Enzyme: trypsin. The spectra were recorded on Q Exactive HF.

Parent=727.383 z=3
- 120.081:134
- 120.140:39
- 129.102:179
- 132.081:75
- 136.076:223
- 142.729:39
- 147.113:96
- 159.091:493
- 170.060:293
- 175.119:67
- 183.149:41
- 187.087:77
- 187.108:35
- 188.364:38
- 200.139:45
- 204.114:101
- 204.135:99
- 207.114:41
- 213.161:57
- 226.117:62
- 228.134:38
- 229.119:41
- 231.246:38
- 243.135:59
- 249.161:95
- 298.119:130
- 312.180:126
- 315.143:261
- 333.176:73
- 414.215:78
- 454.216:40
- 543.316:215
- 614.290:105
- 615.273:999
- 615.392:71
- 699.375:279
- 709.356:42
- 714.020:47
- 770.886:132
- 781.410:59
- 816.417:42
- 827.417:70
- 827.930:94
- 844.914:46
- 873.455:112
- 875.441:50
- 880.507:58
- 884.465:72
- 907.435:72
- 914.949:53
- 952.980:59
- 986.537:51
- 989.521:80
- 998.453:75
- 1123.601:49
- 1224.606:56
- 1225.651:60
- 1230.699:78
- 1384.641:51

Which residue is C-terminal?
K = lysine.

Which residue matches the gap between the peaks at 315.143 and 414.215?
For a gap of 99.072, the match is valine (V), with residue mass 99.068.

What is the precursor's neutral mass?
Taking the proton mass 1.00728 off the m/z and then multiplying by 3 gives 2179.127 Da.

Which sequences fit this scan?
#1 WQVLIGVC(+57.02)THLGC(+57.02)IPIEGK [99%]

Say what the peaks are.
129.102: y1-H2O; 147.113: y1; 159.091: imm. W; 187.108: y2-NH3; 204.135: y2; 298.119: b2-NH3; 315.143: b2; 333.176: y3; 414.215: b3; 543.316: y5; 770.886: y14++; 816.417: y7; 827.417: y15++; 873.455: y8; 875.441: y16-NH3++; 986.537: y9; 1123.601: y10

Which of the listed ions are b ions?
b2 and b3.

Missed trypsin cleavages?
Zero missed sites.

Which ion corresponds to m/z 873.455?
m/z 873.455 is due to y8, that is, the last 8 residues (GCIPIEGK), charge 1+.